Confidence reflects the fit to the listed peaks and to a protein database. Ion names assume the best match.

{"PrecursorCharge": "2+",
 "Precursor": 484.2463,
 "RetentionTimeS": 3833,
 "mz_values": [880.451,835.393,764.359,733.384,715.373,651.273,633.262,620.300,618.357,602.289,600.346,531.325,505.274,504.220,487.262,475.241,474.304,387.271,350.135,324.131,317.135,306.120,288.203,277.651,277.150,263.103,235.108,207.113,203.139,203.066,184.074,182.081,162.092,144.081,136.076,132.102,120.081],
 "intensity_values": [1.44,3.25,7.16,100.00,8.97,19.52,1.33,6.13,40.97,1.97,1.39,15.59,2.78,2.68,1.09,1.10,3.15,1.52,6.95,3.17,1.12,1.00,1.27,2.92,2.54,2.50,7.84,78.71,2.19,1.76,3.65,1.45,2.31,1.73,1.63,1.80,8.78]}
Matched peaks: y(1) at 132.102 | y(2) at 288.203 | y(3) at 387.271 | y(4) at 474.304 | y(5) at 531.325 | y(6) at 618.357 | y(7) at 733.384 | y(8) at 880.451 | b(2) at 235.108 | b(3) at 350.135 | y(6)-H2O at 600.346 | y(7)-H2O at 715.373 | a(2) at 207.113 | parent-H2O²⁺ at 475.241 | int(DS) at 203.066 | int(FD) at 263.103 | immonium F at 120.081
Peptide: SFDSGSVRL (prob. 99%)
Mods: none
Molecular formula: C41H66N12O15
Calculated monoisotopic mass: 966.4771 Da
Precursor error: +1.0 ppm
Matched intensity: 80%
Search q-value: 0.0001
Protein's organism: Homo sapiens
Measured neutral mass: 966.478 Da
Residues the ladder does not order: none
Likely interfering peptide: HADPTELAL (2+), giving y(2) at 203.139 | b(3) at 324.131 | b(6) at 651.273 | b(7) at 764.359 | b(8) at 835.393

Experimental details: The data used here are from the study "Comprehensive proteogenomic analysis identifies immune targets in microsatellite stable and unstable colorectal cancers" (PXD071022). Species: Homo sapiens. The sample: material: primary tumor tissue (sigmoid colon); clinical group: colon adenocarcinoma; extract: HLA class I peptides (W6/32 immunoprecipitation). The peptides went into the measurement without being digested by a protease. Note that the instrument was Orbitrap Ascend.